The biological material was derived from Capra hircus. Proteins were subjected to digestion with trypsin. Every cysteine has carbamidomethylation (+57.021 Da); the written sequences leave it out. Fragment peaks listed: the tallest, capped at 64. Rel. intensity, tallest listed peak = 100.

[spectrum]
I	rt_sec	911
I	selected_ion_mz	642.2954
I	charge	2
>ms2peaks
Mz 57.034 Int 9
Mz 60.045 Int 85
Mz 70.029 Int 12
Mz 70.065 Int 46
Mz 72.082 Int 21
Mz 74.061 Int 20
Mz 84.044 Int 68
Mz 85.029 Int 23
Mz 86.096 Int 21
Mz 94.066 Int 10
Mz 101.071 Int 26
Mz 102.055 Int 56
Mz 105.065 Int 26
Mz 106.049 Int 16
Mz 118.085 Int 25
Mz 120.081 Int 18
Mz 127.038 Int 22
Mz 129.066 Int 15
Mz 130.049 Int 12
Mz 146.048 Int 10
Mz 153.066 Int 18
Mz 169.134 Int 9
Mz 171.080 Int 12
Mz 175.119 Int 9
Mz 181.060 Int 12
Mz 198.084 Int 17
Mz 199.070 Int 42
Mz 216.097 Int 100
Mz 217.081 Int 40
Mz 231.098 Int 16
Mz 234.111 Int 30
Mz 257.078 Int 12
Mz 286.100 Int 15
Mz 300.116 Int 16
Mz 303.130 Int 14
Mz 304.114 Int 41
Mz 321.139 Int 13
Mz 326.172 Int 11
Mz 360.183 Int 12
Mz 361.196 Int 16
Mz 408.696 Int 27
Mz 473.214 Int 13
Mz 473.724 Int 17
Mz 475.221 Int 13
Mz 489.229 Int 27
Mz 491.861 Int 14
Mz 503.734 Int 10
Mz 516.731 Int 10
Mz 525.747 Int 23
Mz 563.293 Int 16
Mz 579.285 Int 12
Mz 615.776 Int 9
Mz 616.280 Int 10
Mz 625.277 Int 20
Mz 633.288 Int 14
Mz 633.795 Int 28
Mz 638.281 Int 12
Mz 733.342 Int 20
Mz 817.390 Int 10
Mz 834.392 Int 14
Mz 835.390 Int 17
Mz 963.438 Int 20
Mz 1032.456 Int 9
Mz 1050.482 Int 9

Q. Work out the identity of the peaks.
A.
- y1 +S, 106.049
- y2 +Q, 234.111
- y3 +S, 321.139
- b3 +YPV, 360.183
- b4 +E, 489.229
- b6 +PF, 733.342
- b7 +T, 834.392
- b8 +E, 963.438
- b9 +S, 1050.482
- y2-H2O, 216.097
- y2-NH3, 217.081
- y3-H2O, 303.130
- y3-NH3, 304.114
- b9-H2O, 1032.456
- p-H2O²⁺, 633.288
- imm. S, 60.045
- imm. P, 70.065
- imm. V, 72.082
- imm. T, 74.061
- imm. E-H2O, 84.044
- imm. Q, 101.071
- imm. E, 102.055
- imm. F, 120.081

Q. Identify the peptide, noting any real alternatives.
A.
1. YPVEPFTESQS | confident

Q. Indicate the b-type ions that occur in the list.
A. b3, b4, b6, b7, b8 and b9.

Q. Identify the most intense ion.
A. It is y2-H2O at m/z 216.097: the last 2 residues (QS), charge 1+ after loss of water.

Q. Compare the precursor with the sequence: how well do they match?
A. The error is +3.5 ppm, given a calculated m/z of 642.2932.

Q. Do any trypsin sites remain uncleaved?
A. None.